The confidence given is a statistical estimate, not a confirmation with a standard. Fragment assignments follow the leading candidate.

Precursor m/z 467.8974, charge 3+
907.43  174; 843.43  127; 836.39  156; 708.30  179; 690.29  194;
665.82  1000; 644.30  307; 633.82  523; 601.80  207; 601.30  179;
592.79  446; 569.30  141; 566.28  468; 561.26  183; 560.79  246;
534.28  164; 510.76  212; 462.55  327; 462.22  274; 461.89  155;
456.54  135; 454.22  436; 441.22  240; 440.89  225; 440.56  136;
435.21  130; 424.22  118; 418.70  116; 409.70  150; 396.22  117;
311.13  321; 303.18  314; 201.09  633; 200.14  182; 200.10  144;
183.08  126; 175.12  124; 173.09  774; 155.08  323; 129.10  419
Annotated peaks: -
Peptide: not identified
Observed mass: 1400.670 Da

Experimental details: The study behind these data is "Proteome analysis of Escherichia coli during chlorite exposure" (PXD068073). Species of origin: Escherichia coli. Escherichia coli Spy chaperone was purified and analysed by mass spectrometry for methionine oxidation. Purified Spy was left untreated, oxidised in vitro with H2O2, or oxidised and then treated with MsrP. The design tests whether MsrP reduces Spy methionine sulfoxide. Protease used: trypsin. MS used: Orbitrap Astral.